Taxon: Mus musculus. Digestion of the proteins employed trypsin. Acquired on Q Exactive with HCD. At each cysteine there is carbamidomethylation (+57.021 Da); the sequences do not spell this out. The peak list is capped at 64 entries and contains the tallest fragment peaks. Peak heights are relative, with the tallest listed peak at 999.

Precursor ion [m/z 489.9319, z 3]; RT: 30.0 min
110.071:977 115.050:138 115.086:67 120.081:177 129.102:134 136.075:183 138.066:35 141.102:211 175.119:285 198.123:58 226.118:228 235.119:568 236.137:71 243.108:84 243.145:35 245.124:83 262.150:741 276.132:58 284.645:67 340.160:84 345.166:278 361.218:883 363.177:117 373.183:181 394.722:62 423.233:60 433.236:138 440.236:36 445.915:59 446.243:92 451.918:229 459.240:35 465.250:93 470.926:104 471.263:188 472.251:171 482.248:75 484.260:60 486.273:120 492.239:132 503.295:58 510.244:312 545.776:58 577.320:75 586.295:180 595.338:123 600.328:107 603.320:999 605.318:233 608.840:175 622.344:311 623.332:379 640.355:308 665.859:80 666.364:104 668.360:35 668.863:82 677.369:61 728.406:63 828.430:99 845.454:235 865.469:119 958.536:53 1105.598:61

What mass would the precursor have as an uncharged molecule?
1466.774 Da [(m/z − 1.00728) × 3].

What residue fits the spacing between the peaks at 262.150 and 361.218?
They sit 99.068 apart, and that matches valine (V) (residue mass 99.068).

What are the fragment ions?
- 175.119: y1
- 262.150: y2
- 361.218: y3
- 603.320: y5
- 845.454: y6
- 423.233: y6++
- 958.536: y7
- 1105.598: y8
- 665.859: y10++
- 235.119: b2
- 363.177: b3
- 510.244: b4
- 623.332: b5
- 865.469: b6
- 433.236: b6++
- 245.124: y2-NH3
- 471.263: y4-H2O
- 472.251: y4-NH3
- 236.137: y4-H2O++
- 586.295: y5-NH3
- 828.430: y6-NH3
- 345.166: b3-H2O
- 492.239: b4-H2O
- 605.318: b5-H2O
- 545.776: b8-NH3++
- 482.248: a4
- 595.338: a5
- 484.260: precursor-NH3+++
- 198.123: int(PQ-CO)
- 226.118: int(PQ)
- 243.108: int(NQ)
- 276.132: int(QF)
- 373.183: int(PQF)
- 486.273: int(PQFL)
- 503.295: int(FLK(+114.04))
- 728.406: int(PQFLK(+114.04))
- 110.071: H immonium
- 120.081: F immonium
- 666.364: y10++ isotope

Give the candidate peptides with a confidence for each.
  HPQFLK(+114.04)NQVSR (99%)

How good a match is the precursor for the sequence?
Taking 489.9320 as the calculated m/z, the error equals -0.3 ppm.

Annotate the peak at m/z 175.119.
Identity of m/z 175.119: y1 - the last residue (R), charge 1+.

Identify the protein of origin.
Lathosterol oxidase (Sc5d, O88822), residues 65 to 75.

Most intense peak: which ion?
That's y5 at m/z 603.320, in other words the last 5 residues (NQVSR), charge 1+.